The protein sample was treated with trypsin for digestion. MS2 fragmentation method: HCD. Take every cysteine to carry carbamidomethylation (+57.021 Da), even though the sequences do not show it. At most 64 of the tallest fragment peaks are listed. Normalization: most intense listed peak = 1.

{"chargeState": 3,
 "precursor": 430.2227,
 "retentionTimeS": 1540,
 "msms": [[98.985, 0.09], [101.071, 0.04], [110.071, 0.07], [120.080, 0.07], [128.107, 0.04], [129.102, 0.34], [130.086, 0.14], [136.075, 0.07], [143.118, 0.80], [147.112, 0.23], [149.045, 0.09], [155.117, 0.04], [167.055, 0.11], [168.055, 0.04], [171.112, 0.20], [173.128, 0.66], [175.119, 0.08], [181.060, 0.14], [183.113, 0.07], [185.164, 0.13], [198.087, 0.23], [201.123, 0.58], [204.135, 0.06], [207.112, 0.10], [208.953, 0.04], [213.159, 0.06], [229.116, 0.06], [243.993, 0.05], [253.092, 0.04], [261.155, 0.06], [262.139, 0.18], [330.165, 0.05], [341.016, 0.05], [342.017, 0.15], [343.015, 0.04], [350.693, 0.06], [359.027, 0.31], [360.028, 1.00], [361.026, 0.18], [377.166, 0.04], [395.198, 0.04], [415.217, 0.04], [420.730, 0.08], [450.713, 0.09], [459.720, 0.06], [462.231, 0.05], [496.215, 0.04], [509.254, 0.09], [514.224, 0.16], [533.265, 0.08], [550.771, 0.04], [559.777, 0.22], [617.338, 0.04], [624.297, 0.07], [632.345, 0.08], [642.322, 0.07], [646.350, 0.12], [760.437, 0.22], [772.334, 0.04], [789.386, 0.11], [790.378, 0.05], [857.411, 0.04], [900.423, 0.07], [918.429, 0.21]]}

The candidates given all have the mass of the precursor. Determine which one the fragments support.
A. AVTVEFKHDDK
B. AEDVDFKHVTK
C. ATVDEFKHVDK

Result: A, AVTVEFKHDDK.

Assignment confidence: very strong, 99%
What each peak is: 143.118: a2, 129.102: y1-H2O, 147.112: y1, 559.777: y9²⁺, 918.429: y7, 171.112: b2, 262.139: y2, 514.224: y4, 130.086: y1-NH3, 789.386: y6, 509.254: y8²⁺, 450.713: y7-H2O²⁺, 120.080: imm. F, 900.423: y7-H2O, 110.071: imm. H, 642.322: y5, 459.720: y7²⁺, 330.165: TVE internal, 395.198: y6²⁺, 550.771: y9-H2O²⁺, 377.166: y3, 496.215: y4-H2O